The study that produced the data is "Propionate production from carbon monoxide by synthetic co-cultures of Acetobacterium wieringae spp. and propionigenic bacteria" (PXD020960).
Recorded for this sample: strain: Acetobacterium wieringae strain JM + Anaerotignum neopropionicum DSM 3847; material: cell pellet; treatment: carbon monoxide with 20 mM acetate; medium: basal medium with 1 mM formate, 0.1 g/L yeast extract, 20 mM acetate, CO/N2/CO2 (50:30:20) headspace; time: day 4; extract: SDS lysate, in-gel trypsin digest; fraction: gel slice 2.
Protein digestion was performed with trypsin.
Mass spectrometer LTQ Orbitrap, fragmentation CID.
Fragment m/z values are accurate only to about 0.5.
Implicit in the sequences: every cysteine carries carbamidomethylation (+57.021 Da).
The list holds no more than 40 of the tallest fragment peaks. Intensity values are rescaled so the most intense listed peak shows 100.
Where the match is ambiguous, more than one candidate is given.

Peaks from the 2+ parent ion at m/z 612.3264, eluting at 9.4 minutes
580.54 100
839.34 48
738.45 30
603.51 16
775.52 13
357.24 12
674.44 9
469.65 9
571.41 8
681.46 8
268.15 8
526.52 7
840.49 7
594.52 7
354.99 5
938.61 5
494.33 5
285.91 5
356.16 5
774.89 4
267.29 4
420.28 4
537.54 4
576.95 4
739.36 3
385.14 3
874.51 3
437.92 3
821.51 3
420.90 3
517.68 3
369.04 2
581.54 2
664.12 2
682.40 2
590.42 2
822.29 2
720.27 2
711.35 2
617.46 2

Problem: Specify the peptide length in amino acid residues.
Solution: The peptide is 12 residues long.

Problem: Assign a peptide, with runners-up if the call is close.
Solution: ATLVTGGSSM[Oxidation]RK
Confidence in the match: almost certain

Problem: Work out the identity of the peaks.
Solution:
mz,ion
268.15,b_3-18
357.24,a_4
420.28,y_8^2
537.54,y_4
576.95,y_11^2
603.51,p-18^2
681.46,y_6
682.40,y_6+i
738.45,y_7
739.36,y_7+i
821.51,y_8-18
839.34,y_8
840.49,y_8+i
938.61,y_9

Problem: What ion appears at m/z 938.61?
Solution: That peak, m/z 938.61, is y_9: the last 9 residues (VTGGSSMRK), charge 1+.

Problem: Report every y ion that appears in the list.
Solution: y4, y6, y7, y8, y9 and y11.

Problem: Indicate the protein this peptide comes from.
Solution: Iron-containing alcohol dehydrogenase (FXB42_01820, A0A5D0WWM4, Acetobacterium wieringae), residues 30 to 41.

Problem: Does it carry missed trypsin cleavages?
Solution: 1 found, after R11.